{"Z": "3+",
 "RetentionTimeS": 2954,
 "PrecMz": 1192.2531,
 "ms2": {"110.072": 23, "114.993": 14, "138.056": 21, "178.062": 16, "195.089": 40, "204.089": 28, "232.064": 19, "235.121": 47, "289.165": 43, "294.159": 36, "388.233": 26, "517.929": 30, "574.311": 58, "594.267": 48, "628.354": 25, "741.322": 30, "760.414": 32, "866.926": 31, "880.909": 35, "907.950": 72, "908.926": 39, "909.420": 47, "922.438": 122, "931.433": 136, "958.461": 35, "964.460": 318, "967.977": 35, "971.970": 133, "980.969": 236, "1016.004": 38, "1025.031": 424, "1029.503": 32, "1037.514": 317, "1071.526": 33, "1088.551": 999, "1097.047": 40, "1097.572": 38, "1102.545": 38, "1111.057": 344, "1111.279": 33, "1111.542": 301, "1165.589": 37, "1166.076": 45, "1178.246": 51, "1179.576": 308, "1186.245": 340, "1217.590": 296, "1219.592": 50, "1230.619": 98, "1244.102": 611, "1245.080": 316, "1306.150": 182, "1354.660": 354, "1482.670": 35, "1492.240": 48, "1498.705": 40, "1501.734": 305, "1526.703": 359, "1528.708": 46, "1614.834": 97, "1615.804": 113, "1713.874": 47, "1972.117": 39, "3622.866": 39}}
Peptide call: GHVGQDRVDFGQTEPHTVLFHEPGSSSVWVGGR, confident
Mods: none
Calculated mass: 3573.7138 Da
Intensity explained: 84%
Cleavages seen: 17 of 32
Protein match: Semaphorin-7A (SEMA7A, O75326)
Protein's organism: Homo sapiens
Residues the ladder does not order: G1-H2, G4-D6, R7-D9, G11-E14, P15-H16, P23-S26, S27-V28, G31-R33
Ions assigned:
ion	m/z
imm(H)	110.072
b2	195.089
int. PH	235.121
y3	289.165
b3	294.159
y4	388.233
y5	574.311
b6	594.267
y7	760.414
b16++	880.909
y17++	907.950
b17-H2O++	922.438
b17++	931.433
b9	964.460
y18-NH3++	967.977
b18-H2O++	971.970
b18++	980.969
y19-H2O++	1016.004
y19++	1025.031
b19++	1037.514
y11-NH3	1071.526
y11	1088.551
b20-NH3++	1102.545
b20++	1111.057
b10	1111.542
b21++	1179.576
precursor-H2O+++	1186.245
y12	1217.590
b22++	1244.102
y24++	1306.150
y13	1354.660
b28-H2O++	1492.240
a14	1498.705
y14	1501.734
b14	1526.703
y15	1614.834
y16	1713.874

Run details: The sample under study is from Homo sapiens. Proteins were cut into peptides with trypsin. For these spectra the fragmentation method was HCD.